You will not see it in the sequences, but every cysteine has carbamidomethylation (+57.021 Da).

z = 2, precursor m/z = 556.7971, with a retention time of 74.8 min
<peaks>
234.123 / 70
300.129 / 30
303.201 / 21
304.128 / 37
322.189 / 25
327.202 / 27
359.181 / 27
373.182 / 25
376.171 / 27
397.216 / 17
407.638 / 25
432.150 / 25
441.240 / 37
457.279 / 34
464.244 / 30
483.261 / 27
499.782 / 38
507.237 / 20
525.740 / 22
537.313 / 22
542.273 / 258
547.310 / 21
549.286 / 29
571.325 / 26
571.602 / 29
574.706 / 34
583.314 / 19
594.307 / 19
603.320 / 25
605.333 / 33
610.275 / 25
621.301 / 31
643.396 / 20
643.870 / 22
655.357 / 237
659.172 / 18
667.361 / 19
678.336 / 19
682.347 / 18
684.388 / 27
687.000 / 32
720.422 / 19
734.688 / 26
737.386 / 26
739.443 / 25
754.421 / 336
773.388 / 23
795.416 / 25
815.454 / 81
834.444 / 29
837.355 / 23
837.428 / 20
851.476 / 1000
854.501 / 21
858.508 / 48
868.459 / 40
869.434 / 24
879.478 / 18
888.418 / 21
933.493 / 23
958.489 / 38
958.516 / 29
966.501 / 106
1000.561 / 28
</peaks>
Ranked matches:
* NFPVLGYFR [confident]
Modified residues: none | Calculated mass: 1111.5815 Da | Matched intensity: 59% | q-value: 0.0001 | Measured neutral mass: 1111.580 Da
Identified fragments: a2 at 234.123 | y2 at 322.189 | int. FPVL at 457.279 | y8(2+) at 499.782 | y4 at 542.273 | b5 at 571.325 | y5 at 655.357 | y6-17 at 737.386 | y6 at 754.421 | b7-18 at 773.388 | y7-17 at 834.444 | y7 at 851.476

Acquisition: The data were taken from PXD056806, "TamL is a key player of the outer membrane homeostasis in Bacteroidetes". The sample derives from Flavobacterium johnsoniae. The sample: medium: CYE medium. Peptides were produced with trypsin as the protease. Which instrument? timsTOF Pro.